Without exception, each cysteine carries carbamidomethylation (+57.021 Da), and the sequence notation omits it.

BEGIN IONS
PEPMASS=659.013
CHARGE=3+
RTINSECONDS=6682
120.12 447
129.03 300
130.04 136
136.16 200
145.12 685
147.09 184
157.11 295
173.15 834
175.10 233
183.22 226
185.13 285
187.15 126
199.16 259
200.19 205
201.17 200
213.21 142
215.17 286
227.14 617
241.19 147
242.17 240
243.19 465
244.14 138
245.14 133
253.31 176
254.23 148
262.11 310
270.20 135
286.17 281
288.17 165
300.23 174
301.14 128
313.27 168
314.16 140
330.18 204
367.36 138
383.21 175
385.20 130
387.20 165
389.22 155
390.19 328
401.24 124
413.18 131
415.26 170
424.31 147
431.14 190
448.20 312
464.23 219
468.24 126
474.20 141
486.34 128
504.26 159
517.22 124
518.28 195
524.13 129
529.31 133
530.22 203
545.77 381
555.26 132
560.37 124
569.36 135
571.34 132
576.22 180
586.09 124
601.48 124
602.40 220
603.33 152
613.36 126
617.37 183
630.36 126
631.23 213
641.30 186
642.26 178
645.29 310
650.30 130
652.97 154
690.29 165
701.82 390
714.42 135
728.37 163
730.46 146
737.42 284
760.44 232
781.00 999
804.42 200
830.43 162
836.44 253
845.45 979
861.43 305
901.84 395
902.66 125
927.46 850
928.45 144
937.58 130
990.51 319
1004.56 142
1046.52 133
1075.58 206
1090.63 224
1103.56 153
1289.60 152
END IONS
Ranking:
  TAIESALN[+0.9840]ALETALKGEDK	very high, 98%
PTMs: deamidation on N8 | Elemental formula: C84H143N21O33 | Calculated monoisotopic mass: 1974.0157 Da | Intensity explained: 37% | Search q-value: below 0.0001 | Order not fixed by the main ion series: N8-A9, A13-L14, G16-E17
Peak annotations: 129.03 is y1-18, 145.12 is a2, 147.09 is y1, 173.15 is b2, 262.11 is y2, 286.17 is b3, 387.20 is a4, 415.26 is b4, 431.14 is y4-17 or y8^2, 448.20 is y4, 474.20 is a5, 555.26 is b6-18, 576.22 is y5, 645.29 is y12^2, 701.82 is y13^2, 737.42 is y14^2, 760.44 is y7, 781.00 is y15^2, 845.45 is y16^2, 861.43 is y8, 901.84 is y17^2, 937.58 is y18^2, 990.51 is y9, 1103.56 is y10, 1289.60 is y12

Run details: Sample conditions: organism: Salmonella enterica serovar Typhimurium; material: cells; medium: M9CA medium with glucose. Digestion was done with trypsin. Instrument of acquisition: Orbitrap Fusion Lumos. MS2 resolution: low (0.5 m/z tolerance).